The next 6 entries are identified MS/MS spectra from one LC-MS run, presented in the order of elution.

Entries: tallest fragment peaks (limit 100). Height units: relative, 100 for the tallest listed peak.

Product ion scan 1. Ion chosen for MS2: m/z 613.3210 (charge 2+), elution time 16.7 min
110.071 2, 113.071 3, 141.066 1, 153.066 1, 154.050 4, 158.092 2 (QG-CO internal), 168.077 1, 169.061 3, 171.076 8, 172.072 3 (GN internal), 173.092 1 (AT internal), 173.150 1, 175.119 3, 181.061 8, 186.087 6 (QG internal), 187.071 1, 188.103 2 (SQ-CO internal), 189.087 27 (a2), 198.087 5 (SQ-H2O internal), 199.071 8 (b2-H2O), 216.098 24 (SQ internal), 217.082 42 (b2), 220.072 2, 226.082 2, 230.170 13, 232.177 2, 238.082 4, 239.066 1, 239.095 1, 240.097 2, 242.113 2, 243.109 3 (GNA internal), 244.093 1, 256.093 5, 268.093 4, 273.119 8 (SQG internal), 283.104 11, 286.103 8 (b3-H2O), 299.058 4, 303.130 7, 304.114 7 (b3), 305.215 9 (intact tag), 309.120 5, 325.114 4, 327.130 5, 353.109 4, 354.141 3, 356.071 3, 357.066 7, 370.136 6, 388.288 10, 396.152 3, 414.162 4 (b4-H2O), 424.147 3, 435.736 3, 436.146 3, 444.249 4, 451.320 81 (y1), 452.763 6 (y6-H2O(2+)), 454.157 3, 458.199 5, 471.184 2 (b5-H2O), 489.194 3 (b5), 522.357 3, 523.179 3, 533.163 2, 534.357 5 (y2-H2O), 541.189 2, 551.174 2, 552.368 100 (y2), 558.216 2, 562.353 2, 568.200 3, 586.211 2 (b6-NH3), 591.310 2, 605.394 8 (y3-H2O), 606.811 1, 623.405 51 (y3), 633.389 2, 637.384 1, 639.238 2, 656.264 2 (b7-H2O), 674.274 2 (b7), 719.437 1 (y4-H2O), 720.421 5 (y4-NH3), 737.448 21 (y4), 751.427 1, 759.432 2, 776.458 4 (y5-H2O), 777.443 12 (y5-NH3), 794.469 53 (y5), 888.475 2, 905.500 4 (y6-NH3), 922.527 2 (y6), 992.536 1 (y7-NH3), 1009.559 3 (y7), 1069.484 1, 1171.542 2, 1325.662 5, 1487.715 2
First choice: SESQGNATK[+304.2071] (confidence 0.99)
Modified residues: a TMTpro tag on K9
Precursor mass error: +0.3 ppm
Protein match: Sister chromatid cohesion protein PDS5 homolog A (Pds5a, Q6A026)

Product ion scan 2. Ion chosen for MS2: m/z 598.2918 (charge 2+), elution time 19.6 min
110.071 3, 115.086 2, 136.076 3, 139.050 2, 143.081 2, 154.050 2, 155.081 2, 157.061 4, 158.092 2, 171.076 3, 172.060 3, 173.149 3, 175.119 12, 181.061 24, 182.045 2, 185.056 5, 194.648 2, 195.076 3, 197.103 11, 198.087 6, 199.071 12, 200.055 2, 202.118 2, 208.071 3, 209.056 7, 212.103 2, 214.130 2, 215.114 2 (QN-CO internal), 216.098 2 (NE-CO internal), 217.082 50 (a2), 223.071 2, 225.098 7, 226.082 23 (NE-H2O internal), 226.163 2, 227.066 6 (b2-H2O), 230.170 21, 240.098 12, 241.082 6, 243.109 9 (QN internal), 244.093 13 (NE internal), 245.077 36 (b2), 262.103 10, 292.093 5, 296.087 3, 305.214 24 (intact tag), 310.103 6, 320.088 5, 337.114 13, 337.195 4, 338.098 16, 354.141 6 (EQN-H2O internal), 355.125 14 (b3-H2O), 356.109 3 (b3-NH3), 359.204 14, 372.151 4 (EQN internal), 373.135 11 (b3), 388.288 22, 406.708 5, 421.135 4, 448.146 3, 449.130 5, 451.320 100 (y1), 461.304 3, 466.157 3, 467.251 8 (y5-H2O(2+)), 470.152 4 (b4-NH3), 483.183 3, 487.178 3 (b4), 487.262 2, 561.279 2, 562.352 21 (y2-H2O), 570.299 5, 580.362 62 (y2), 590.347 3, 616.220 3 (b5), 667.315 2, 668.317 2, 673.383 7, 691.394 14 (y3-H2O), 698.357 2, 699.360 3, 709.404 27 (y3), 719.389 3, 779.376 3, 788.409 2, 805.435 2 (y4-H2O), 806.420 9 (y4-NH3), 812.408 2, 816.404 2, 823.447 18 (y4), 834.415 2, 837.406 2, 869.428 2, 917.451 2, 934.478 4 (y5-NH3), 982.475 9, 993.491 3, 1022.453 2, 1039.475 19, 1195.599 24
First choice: DEQNEEK[+304.2071] (confidence 0.98)
Modified residues: a TMTpro tag on K7
Precursor mass error: +0.1 ppm

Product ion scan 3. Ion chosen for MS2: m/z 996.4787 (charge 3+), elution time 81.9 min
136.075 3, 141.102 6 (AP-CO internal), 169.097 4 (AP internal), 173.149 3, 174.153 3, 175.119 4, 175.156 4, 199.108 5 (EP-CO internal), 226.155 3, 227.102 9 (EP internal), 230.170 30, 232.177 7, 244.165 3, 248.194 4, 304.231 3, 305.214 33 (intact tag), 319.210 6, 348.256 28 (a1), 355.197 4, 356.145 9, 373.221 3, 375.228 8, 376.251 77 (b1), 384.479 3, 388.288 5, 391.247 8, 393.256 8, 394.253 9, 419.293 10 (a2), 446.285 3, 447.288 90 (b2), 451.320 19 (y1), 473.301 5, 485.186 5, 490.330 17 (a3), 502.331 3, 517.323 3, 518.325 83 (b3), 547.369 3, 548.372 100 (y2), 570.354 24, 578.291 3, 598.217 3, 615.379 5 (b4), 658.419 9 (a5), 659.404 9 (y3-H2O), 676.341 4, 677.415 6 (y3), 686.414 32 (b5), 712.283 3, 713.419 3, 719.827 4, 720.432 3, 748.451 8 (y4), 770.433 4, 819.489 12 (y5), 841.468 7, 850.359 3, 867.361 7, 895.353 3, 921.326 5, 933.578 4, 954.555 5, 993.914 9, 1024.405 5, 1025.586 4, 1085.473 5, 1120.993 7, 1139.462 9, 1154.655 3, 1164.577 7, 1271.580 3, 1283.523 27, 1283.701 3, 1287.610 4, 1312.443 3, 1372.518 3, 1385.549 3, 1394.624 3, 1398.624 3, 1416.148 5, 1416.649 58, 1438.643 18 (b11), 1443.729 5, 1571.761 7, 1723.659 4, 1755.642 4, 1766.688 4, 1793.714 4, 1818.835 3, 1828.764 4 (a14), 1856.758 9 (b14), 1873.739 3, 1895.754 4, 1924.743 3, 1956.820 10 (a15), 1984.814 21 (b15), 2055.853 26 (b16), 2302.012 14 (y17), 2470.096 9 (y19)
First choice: [+304.2071]-AAAPAPEEEMDEC[+57.0215]EQALAAEPK[+304.2071] and a sodium ion in place of a proton (+21.982 Da), position not fixed by the fragments (confidence 0.90)
Protein match: Elongation factor 1-gamma (Eef1g, Q9D8N0)

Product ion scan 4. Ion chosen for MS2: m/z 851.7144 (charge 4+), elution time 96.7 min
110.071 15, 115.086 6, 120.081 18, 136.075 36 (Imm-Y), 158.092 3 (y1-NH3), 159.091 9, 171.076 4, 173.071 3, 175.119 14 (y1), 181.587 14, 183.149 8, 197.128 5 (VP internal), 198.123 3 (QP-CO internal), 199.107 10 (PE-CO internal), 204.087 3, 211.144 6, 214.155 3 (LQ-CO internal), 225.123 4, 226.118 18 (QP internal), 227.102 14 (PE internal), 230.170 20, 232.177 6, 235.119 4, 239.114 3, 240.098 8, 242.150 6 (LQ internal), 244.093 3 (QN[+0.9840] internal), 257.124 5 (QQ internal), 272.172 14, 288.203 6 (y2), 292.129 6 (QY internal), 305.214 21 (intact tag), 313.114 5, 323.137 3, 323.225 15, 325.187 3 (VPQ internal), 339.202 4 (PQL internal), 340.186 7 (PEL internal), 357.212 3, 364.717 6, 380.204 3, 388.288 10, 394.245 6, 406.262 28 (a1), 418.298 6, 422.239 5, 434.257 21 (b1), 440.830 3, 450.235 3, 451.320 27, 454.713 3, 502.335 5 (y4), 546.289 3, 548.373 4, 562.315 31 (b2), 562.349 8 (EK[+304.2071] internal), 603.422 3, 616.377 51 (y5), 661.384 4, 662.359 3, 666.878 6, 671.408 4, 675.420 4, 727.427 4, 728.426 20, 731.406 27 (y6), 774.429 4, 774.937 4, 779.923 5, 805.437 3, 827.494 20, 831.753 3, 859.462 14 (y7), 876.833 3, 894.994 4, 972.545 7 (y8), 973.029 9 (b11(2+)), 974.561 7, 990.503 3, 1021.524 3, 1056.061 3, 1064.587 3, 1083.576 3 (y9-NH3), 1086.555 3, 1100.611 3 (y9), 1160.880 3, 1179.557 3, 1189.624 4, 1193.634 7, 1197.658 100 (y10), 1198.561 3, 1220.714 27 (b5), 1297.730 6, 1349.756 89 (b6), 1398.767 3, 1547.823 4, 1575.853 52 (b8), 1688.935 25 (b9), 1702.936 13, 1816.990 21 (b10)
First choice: [+304.2071]-EQPEK[+304.2071]EPELQQYVPQLQN[+0.9840]NTILR (confidence 0.98)
Modified residues: a TMTpro tag on the N-terminus, a TMTpro tag on K5 and deamidation on N18
Precursor mass error: +0.1 ppm
Protein match: Eukaryotic translation initiation factor 3 subunit A (Eif3a, P23116)

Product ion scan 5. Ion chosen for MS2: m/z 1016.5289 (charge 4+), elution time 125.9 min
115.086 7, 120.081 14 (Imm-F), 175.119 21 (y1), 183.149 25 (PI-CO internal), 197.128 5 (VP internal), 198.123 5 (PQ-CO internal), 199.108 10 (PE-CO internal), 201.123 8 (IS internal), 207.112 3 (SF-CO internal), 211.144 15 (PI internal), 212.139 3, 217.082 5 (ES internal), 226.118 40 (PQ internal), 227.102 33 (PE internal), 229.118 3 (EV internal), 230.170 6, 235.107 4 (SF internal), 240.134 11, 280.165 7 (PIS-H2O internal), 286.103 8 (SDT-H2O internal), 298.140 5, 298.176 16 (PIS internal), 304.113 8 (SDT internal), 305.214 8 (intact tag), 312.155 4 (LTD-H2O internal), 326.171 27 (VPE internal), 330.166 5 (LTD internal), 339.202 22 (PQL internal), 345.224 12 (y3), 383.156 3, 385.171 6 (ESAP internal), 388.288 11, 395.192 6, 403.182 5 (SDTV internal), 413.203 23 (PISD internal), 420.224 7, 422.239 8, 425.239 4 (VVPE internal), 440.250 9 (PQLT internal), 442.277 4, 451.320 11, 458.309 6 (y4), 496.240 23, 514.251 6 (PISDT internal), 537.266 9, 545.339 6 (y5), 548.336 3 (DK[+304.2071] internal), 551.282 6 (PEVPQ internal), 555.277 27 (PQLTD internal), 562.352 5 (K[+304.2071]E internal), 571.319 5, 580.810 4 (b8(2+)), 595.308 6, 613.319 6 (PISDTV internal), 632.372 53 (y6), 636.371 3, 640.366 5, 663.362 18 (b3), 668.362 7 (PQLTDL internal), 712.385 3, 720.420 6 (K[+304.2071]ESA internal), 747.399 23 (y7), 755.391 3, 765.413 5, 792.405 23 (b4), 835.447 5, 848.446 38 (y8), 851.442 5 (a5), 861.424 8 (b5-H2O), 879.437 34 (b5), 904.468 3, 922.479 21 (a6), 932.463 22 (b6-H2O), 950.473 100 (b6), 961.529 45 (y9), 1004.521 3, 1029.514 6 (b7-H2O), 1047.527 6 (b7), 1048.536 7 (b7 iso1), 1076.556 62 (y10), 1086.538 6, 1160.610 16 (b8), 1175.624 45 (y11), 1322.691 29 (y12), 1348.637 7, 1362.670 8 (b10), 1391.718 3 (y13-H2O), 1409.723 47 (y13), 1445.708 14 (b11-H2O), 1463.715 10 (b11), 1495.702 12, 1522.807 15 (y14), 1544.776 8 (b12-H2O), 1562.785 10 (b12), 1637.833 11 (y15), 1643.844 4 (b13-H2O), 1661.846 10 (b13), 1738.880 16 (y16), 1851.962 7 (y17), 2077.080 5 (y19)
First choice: DDK[+304.2071]ESAPISDTVVPEVPQLTDLSFVDITDSSIGLR (confidence 0.99)
Modified residues: a TMTpro tag on K3
Precursor mass error: +0.2 ppm
Protein match: Fibronectin (Fn1, P11276)

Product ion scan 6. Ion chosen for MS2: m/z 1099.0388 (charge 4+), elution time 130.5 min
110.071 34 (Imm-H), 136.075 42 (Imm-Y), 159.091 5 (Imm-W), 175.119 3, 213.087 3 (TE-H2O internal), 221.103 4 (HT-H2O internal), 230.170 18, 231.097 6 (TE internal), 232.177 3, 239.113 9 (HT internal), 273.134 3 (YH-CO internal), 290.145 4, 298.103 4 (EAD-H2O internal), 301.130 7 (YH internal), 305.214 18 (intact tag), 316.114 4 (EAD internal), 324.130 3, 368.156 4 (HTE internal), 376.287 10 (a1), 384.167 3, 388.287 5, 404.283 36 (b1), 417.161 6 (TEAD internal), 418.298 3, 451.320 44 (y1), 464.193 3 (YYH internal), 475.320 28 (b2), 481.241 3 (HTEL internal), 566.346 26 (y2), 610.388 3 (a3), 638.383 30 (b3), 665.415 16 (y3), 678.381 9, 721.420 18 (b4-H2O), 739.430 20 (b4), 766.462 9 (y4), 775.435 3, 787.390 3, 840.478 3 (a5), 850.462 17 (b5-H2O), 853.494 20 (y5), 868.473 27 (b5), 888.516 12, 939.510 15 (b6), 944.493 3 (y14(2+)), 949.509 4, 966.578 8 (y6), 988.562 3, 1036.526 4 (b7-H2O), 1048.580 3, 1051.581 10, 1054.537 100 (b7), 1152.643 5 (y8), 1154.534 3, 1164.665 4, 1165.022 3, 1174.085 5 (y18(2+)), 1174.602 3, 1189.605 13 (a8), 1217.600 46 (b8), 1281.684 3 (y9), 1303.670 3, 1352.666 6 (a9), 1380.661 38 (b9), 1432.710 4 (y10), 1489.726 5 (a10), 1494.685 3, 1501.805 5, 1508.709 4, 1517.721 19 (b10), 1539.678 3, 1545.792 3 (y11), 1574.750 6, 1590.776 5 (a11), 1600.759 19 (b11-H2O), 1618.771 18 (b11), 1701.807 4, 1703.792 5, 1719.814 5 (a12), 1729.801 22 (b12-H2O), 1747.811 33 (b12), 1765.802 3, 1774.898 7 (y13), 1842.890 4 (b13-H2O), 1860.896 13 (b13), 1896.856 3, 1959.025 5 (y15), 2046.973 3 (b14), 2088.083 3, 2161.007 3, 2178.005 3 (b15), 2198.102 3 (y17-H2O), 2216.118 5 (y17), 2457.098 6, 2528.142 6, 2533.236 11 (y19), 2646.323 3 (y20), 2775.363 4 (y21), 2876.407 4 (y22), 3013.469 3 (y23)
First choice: [+304.2071]-VAYTEADYYHTELWMEQALTQLEEGELSTVDK[+304.2071] with a sodium ion in place of a proton (+21.982 Da); the site is not settled (confidence 0.90)
Protein match: Prolyl 4-hydroxylase subunit alpha-1 (P4ha1, Q60715)

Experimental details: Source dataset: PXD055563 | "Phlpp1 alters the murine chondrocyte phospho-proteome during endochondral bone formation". Derived from Mus musculus. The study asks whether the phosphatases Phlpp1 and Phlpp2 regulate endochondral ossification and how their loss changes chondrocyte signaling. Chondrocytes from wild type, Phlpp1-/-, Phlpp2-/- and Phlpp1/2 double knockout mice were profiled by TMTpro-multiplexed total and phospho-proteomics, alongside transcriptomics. Protease used: trypsin. Tandem mass spectra were obtained on Orbitrap Fusion Lumos.